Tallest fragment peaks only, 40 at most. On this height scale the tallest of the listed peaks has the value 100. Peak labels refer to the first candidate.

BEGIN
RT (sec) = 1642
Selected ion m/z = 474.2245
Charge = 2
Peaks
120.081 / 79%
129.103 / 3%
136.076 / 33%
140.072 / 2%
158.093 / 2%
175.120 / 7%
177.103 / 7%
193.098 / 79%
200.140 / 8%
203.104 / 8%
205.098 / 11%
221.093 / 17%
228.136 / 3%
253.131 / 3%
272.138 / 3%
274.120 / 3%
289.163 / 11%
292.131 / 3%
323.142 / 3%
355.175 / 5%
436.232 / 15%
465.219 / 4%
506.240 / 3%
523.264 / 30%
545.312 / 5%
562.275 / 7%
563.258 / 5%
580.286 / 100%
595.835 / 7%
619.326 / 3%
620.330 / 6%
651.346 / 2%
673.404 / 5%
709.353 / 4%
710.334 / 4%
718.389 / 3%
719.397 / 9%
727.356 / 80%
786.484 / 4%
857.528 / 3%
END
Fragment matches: y6 = 580.286, y7 = 727.356, immonium F = 120.081, a2 = 193.098, immonium Y = 136.076, y5 = 523.264, b2 = 221.093, y4 = 436.232, internal FG = 205.098, y3 = 289.163, y1 = 175.120, internal FG-CO = 177.103, y6-H2O = 562.275, y6-NH3 = 563.258, y7-H2O++ = 355.175, p-H2O++ = 465.219, y7-NH3 = 710.334, y3-NH3 = 272.138, y5-NH3 = 506.240, y5-H2O++ = 253.131, internal FGS = 292.131, internal FGS-H2O = 274.120, y1-NH3 = 158.093
Peptide candidates: {"GYFGSFGGR": "very strong"}
Mods: none; Error: +5.0 ppm; Share of listed intensity explained: 87%; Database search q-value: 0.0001; Protein match: Tryptophan synthase beta chain (trpB, A0A1M6HGP1); Location: 8-16; Measured neutral mass: 946.434 Da; Order not shown by the fragments: G1-Y2

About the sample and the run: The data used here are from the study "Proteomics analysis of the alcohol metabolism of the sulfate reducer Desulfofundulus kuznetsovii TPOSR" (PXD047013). Derived from Desulfofundulus sp. TPOSR. The sample: strain: TPOSR (DSM 110707); genome: GCF_011393055.1; material: cells; treatment: lactate (20 mM) as electron donor; time: mid-exponential phase. Proteins were cut into peptides with trypsin. These are HCD spectra acquired on Orbitrap Exploris 480.